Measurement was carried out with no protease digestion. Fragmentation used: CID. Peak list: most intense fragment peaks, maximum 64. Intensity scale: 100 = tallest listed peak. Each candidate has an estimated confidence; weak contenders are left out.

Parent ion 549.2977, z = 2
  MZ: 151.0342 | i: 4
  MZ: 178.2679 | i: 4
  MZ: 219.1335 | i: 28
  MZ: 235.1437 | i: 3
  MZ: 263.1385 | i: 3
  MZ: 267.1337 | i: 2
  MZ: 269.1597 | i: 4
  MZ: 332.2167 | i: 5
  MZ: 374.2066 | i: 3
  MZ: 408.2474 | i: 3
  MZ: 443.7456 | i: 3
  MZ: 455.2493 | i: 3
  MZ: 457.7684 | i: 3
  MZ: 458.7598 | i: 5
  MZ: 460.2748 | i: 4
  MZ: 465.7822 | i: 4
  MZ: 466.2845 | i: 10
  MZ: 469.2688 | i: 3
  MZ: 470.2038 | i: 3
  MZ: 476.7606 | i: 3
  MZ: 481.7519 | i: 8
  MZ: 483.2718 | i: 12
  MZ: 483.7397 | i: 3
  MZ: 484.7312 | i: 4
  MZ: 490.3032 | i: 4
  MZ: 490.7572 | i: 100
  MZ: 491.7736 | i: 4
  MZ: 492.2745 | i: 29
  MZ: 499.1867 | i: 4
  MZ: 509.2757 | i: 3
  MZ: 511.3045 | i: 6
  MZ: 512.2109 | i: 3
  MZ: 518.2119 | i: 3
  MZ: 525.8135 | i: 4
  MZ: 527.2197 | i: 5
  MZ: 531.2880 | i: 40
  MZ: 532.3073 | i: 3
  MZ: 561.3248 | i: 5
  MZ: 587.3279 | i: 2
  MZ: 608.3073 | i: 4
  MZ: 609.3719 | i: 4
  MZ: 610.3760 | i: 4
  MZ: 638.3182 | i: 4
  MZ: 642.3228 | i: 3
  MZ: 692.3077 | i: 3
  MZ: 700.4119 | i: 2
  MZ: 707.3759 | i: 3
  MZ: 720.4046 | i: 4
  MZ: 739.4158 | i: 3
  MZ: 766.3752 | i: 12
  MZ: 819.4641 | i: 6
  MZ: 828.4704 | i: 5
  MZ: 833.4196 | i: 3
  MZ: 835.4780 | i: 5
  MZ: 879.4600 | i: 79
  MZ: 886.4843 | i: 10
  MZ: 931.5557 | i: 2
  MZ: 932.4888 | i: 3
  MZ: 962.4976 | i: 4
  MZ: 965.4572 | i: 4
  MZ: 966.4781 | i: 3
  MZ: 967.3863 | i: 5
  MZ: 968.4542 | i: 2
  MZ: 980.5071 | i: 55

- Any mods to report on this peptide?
  No, there is none to report.

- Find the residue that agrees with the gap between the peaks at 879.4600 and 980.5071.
  The difference is 101.0471, which corresponds to threonine (T), residue mass 101.0477.

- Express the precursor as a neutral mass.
  M = (m/z − 1.00728) × 2 = 1096.581 Da.

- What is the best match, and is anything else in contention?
  YPLYTQITV
Probability: 99%

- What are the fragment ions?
  219.1335,y2
332.2167,y3
374.2066,b3
460.2748,y4
561.3248,y5
638.3182,b5
766.3752,b6
819.4641,y7-H2O
879.4600,b7
962.4976,b8-H2O
980.5071,b8

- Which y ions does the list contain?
  y2, y3, y4 and y5.

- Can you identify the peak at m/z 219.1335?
  m/z 219.1335: y2, the last 2 residues (TV), charge 1+.

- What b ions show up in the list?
  b3, b5, b6, b7 and b8.